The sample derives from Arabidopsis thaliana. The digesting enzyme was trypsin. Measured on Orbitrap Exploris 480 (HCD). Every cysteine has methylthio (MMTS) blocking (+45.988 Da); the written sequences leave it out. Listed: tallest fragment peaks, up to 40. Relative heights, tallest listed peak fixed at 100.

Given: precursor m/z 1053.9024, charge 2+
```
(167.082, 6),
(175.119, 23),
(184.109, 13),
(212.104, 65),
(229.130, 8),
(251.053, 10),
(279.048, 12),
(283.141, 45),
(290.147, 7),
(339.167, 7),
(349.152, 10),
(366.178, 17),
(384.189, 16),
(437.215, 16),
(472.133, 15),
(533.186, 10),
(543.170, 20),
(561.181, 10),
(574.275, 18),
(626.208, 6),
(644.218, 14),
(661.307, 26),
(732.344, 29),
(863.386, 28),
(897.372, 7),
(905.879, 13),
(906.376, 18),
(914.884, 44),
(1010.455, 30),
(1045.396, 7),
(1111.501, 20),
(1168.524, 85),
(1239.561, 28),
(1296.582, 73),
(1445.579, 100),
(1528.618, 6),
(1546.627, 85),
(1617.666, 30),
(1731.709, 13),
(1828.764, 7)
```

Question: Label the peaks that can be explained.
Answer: [(175.119, "y1"), (184.109, "PN-CO internal"), (212.104, "PN internal"), (251.053, "a2"), (279.048, "b2"), (283.141, "PNA internal"), (290.147, "y2"), (384.189, "PNAT internal"), (437.215, "y3"), (472.133, "b4-H2O"), (533.186, "a5"), (543.170, "b5-H2O"), (561.181, "b5"), (574.275, "y4"), (644.218, "b6-H2O"), (661.307, "y5"), (732.344, "y6"), (863.386, "y7"), (905.879, "y17-H2O++"), (906.376, "y17-NH3++"), (914.884, "y17++"), (1010.455, "y8"), (1045.396, "prec-NH3++"), (1111.501, "y9"), (1168.524, "y10"), (1239.561, "y11"), (1296.582, "y12"), (1445.579, "y13"), (1528.618, "y14-H2O"), (1546.627, "y14"), (1617.666, "y15"), (1731.709, "y16"), (1828.764, "y17")]

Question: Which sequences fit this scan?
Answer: {"ECPNATCGAGTFMASHFDR": "very strong"}

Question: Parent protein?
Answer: Ubiquitin-ribosomal protein eS31y fusion protein (RPS27AB, P59232), residues 120 to 138 (not unique: other genes encoding it, 1).

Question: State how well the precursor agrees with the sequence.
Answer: The theoretical value, m/z 1053.9016, yields a relative error of +0.8 ppm.